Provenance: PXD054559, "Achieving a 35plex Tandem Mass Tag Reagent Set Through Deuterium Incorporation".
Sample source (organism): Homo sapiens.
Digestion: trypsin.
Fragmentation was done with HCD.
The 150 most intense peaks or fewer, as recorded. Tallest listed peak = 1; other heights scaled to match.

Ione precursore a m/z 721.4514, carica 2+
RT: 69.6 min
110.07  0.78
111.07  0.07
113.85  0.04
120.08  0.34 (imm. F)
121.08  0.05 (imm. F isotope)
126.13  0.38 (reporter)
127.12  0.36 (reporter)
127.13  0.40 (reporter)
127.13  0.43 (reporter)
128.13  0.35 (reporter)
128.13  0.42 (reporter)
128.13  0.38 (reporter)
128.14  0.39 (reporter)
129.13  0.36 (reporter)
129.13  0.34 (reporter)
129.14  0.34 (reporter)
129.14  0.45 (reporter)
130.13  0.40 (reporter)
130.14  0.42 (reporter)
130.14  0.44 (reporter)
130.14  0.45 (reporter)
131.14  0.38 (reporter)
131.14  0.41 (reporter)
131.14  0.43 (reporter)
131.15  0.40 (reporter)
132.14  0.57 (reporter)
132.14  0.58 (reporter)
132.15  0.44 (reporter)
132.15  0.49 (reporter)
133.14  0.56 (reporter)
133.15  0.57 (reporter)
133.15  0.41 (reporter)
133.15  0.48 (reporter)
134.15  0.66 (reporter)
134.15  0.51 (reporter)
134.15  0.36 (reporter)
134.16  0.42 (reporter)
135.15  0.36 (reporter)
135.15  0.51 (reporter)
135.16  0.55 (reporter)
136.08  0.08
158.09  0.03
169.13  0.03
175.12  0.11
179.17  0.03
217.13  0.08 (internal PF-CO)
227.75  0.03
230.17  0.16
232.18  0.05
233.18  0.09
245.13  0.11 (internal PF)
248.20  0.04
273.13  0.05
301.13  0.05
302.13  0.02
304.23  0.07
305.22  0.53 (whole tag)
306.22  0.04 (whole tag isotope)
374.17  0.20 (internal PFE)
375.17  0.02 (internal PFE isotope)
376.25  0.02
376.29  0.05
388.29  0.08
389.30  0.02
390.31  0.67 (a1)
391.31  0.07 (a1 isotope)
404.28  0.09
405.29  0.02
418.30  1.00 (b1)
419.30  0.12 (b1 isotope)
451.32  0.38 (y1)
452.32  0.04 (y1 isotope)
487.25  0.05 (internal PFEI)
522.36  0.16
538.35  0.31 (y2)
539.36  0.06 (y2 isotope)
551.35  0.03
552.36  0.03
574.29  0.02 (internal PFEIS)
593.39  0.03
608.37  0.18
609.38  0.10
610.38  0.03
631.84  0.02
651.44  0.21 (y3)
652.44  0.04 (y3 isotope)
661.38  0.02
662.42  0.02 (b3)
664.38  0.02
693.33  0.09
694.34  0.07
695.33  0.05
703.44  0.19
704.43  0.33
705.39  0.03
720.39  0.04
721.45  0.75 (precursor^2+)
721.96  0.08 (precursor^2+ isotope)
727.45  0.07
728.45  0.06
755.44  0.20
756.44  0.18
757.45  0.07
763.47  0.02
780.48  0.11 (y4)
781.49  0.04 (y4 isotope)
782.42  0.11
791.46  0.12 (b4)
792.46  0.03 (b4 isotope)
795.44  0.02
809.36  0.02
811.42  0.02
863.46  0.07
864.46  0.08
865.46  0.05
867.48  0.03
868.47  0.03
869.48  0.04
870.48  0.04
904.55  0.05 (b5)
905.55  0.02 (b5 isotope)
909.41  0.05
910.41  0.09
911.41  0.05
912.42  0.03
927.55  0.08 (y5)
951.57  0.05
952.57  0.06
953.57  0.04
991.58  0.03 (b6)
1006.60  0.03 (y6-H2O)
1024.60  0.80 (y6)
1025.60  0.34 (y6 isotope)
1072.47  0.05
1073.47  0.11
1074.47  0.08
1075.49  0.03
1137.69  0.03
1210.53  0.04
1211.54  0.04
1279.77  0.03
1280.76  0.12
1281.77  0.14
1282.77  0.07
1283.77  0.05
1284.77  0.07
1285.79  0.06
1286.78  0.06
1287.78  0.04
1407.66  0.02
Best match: (+304.21)-IPFEISK(+304.21)
Confidence: firm, 99%
Modified residues: a TMTpro tag on the N-terminus and a TMTpro tag on K7 | Calculated monoisotopic mass: 1440.8837 Da | From protein: Beta-mannosidase (MANBA, O00462) | Location: 86-92 | Species: Homo sapiens | Observed mass: 1440.888 Da